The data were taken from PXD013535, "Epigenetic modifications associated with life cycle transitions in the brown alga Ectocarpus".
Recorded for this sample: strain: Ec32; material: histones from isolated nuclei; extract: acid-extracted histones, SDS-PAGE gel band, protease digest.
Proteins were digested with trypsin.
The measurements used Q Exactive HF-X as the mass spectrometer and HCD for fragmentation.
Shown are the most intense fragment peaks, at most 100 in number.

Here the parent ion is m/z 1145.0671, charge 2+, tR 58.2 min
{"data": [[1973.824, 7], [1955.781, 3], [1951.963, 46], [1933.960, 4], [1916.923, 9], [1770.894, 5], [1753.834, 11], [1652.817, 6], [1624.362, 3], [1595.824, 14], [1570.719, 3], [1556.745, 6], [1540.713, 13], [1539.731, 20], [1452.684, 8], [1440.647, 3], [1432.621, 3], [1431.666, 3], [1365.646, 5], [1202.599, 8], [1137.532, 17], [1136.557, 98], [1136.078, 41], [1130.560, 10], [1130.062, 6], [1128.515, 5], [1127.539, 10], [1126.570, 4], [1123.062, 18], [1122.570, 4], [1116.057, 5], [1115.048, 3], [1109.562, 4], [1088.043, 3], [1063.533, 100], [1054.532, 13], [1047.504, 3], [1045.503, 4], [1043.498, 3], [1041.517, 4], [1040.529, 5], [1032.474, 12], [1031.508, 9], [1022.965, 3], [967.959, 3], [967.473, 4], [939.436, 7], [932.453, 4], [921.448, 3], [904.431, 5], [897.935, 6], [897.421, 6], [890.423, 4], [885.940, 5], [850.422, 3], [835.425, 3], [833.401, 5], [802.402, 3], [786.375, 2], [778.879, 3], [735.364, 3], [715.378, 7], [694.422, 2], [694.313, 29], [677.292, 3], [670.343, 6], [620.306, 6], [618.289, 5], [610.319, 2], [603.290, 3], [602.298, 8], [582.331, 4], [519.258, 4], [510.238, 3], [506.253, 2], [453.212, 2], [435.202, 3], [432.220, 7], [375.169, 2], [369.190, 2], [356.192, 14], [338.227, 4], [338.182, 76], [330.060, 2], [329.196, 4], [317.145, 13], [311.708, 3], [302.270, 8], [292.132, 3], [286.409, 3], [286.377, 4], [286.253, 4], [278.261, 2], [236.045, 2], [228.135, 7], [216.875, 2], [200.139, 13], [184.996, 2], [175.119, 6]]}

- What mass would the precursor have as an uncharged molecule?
  2288.120 Da; that is (m/z − 1.00728) times 2.

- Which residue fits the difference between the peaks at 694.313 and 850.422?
  The distance between the peaks is 156.109, which fits the residue mass of arginine (R), 156.101.

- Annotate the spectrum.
  338.182 y2 +RY, 453.212 y3 +D, 510.238 y4 +G, 694.313 y6 +PS, 850.422 y7 +R, 921.448 y8 +A, 610.319 y11^2+ +AVQ, 735.364 y13^2+ +SY, 1556.745 y14 +S, 778.879 y14^2+, 835.425 y15^2+ +I, 1770.894 y16 +T, 885.940 y16^2+, 1933.960 y17 +Y, 967.473 y17^2+, 1031.508 y18^2+ +Q, 1088.043 y19^2+ +I, 228.135 b2 +NI, 356.192 b3 +Q, 519.258 b4 +Y, 620.306 b5 +T, 1595.824 b14, 1951.963 b18, 1054.532 b19^2+ +R, 435.202 y3-H2O, 677.292 y6-NH3, 833.401 y7-NH3, 904.431 y8-NH3, 1032.474 y9-NH3, 1130.560 y10-H2O, 1202.599 y11-NH3, 1365.646 y12-NH3, 1452.684 y13-NH3, 1539.731 y14-NH3, 1652.817 y15-NH3, 1753.834 y16-NH3, 1916.923 y17-NH3, 602.298 b5-H2O, 715.378 b6-H2O, 802.402 b7-H2O, 890.423 b8-NH3, 967.959 b18-NH3^2+, 200.139 a2, 1136.078 p-H2O^2+, 1136.557 p-NH3^2+, 292.132 int. QY

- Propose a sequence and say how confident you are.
    NIQYTISSYAVQARPSGDRY, 99%